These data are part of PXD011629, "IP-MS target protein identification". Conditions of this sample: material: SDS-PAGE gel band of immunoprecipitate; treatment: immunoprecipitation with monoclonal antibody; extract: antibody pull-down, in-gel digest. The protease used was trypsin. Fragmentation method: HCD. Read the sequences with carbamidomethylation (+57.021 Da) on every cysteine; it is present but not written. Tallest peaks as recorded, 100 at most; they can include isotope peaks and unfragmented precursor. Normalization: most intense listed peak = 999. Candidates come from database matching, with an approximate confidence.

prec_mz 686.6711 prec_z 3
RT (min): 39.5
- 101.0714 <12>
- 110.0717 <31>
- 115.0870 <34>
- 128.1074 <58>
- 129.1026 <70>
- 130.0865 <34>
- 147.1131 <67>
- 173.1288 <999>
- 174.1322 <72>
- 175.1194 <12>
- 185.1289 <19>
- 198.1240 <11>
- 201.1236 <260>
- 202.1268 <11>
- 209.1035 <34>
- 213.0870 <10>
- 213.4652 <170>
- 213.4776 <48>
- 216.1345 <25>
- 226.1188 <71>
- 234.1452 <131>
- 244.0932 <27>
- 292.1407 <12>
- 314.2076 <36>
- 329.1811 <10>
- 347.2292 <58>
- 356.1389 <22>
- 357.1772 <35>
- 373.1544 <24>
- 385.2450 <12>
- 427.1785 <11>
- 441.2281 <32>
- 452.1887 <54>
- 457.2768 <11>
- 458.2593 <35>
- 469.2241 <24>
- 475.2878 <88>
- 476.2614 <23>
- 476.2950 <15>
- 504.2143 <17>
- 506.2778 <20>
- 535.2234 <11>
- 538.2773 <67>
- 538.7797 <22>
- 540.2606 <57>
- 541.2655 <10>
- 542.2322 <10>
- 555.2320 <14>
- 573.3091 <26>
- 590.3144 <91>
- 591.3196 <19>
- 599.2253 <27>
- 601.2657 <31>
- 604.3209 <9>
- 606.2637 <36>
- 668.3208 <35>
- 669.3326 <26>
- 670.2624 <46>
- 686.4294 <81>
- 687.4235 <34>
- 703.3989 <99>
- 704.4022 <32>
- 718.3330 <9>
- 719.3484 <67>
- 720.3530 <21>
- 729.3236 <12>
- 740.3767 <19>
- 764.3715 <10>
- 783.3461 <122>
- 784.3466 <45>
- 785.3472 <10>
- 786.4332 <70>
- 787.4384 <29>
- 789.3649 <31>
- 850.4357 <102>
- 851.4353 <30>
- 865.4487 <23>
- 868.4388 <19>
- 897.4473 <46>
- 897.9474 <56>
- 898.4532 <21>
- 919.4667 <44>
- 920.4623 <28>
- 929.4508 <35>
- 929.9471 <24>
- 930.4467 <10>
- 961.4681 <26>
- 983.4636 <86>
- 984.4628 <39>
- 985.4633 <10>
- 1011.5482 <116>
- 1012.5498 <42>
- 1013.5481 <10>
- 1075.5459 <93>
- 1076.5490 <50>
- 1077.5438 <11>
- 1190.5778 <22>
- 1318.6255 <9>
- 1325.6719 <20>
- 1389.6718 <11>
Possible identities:
#1 SILAM[+15.9949]HAQDPQM[+15.9949]LDQLSK (prob. 0.99)
Modified residues: oxidation on M5 and oxidation on M12 | Chemical formula: C86H144N24O30S2 | Theoretical neutral mass: 2056.9922 Da | Bond coverage: 14 of 17
Fragment annotation: 147.1131 [y1], 234.1452 [y2], 347.2292 [y3], 475.2878 [y4], 590.3144 [y5], 703.3989 [y6], 850.4357 [y7], 1075.5459 [y9], 538.2773 [y9++], 1190.5778 [y10], 1318.6255 [y11], 1389.6718 [y12], 929.4508 [y16++], 201.1236 [b2], 314.2076 [b3], 385.2450 [b4], 740.3767 [b7], 868.4388 [b8], 983.4636 [b9], 129.1026 [y1-H2O], 130.0865 [y1-NH3], 216.1345 [y2-H2O], 457.2768 [y4-H2O], 458.2593 [y4-NH3], 786.4332 [y7-CH4SO], 961.4681 [y8-NH3], 1011.5482 [y9-CH4SO], 506.2778 [y9-CH4SO++], 1325.6719 [y12-CH4SO], 897.4473 [y16-CH4SO++], 919.4667 [b9-CH4SO], 173.1288 [a2], 185.1289 [int(LA)], 198.1240 [int(PQ-CO)], 209.1035 [int(HA)], 213.0870 [int(DP)], 226.1188 [int(PQ)], 244.0932 [int(QD)], 329.1811 [int(QLS)], 356.1389 [int(AM[+15.9949]H)], 357.1772 [int(LDQ)], 373.1544 [int(PQM[+15.9949])], 427.1785 [int(AM[+15.9949]HA)], 452.1887 [int(HAQD)], 469.2241 [int(LAM[+15.9949]H)], 504.2143 [int(QM[+15.9949]LD)], 601.2657 [int(PQM[+15.9949]LD)], 729.3236 [int(PQM[+15.9949]LDQ)], 101.0714 [imm Q], 110.0717 [imm H], 174.1322 [a2 isotope], 202.1268 [b2 isotope], 476.2950 [y4 isotope], 538.7797 [y9++ isotope], 591.3196 [y5 isotope], 704.4022 [y6 isotope], 787.4384 [y7-CH4SO isotope], 851.4353 [y7 isotope], 897.9474 [y16-CH4SO++ isotope], 898.4532 [y16-CH4SO++ 2nd isotope], 920.4623 [b9-CH4SO isotope], 929.9471 [y16++ isotope], 930.4467 [y16++ 2nd isotope], 984.4628 [b9 isotope], 985.4633 [b9 2nd isotope], 1012.5498 [y9-CH4SO isotope], 1013.5481 [y9-CH4SO 2nd isotope], 1076.5490 [y9 isotope], 1077.5438 [y9 2nd isotope]